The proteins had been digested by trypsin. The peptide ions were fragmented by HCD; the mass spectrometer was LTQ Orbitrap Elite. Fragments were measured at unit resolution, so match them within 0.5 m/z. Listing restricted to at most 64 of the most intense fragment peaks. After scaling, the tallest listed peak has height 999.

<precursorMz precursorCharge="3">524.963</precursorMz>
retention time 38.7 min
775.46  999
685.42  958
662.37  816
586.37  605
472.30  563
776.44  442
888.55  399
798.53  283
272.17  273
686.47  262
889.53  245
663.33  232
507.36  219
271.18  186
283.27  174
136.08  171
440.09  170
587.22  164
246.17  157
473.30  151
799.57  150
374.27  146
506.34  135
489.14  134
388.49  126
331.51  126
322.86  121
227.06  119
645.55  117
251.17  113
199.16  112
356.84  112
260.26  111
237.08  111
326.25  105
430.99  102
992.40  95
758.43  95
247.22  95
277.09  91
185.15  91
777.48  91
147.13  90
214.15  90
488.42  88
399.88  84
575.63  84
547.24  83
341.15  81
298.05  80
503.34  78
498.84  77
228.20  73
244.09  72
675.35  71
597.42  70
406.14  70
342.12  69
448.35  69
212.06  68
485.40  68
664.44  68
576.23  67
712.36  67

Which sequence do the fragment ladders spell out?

Charge 3+ and m/z 524.963 put the neutral mass of the precursor at 1571.867 Da.

y ions in order from the C-terminus, measured from water plus a proton (19.018):
y1 147.13: +128.11 = K/Q
y2 246.17: +99.04 = V
y4 472.30: +226.13 = maybe E + P, or L/I + L/I; order not shown
y5 586.37: +114.07 = N
y6 685.42: +99.05 = V
y7 798.53: +113.11 = L/I
The gap from the last y ion to the whole peptide (MH+) is 774.34, which corresponds to an unread stretch

The b series goes from the N-terminus, and its starting value is a proton (1.007):
b ion 448.35: +447.34 = an unread stretch
b ion 547.24: +98.89 = V
b ion 662.37: +115.13 = D
b ion 775.46: +113.09 = L/I
b ion 888.55: +113.09 = L/I

That gives [447.34]VDLLVN[226.13]V(K/Q); these steps do not settle the rest. Mass does not tell L from I, so L stands for either.

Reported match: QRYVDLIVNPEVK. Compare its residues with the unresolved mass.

QRY weighs 447.223, for the gap of 447.34.
PE weighs 226.095, for the gap of 226.13.
Calculated mass 1571.867 Da; observed 1571.867 Da.

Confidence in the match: confident, 98%
Ions assigned:
147.13	y1
246.17	y2
472.30	y4
586.37	y5
685.42	y6
798.53	y7
399.88	y7²⁺
448.35	b3
547.24	b4
662.37	b5
775.46	b6
388.49	b6²⁺
888.55	b7
485.40	b8-H2O²⁺
136.08	imm. Y
473.30	y4+i
587.22	y5+i
663.33	b5+i
686.47	y6+i
776.44	b6+i
799.57	y7+i
889.53	b7+i